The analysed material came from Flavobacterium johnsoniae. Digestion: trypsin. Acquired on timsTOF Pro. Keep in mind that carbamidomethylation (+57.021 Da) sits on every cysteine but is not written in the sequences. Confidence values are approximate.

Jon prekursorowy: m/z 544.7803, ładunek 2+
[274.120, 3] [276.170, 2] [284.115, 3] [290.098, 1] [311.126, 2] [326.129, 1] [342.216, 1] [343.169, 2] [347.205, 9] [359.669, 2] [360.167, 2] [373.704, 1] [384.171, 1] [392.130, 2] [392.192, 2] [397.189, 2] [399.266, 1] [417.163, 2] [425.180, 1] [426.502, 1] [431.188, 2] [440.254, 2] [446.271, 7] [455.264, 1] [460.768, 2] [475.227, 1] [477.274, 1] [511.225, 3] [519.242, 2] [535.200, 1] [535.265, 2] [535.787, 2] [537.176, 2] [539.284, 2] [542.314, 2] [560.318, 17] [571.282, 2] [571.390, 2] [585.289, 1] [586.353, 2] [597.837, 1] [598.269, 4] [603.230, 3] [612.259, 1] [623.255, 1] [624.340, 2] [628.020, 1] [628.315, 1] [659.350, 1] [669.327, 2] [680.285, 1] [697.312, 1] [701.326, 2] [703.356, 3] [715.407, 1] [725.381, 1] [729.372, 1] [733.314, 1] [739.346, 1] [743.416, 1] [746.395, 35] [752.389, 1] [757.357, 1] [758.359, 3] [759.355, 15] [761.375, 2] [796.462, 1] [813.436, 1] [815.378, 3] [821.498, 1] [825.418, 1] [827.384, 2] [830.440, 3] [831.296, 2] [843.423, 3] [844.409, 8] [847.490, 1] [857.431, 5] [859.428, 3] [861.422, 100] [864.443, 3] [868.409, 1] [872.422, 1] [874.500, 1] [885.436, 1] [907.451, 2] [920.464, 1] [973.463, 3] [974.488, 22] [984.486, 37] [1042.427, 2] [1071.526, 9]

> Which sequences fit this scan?
NIDWNVTAR (0.99)

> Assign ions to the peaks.
326.129 = b3-17; 347.205 = y3; 373.704 = y6^2; 446.271 = y4; 511.225 = b4-18; 542.314 = y5-18; 560.318 = y5; 729.372 = y6-17; 746.395 = y6; 843.423 = y7-18; 844.409 = y7-17; 861.422 = y7; 974.488 = y8

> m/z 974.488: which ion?
At m/z 974.488 the ion is y8, which denotes the last 8 residues (IDWNVTAR), charge 1+.

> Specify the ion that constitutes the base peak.
The ion at m/z 861.422 is y7, corresponding to the last 7 residues (DWNVTAR), charge 1+.

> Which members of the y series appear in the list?
y3, y4, y5, y6, y7 and y8.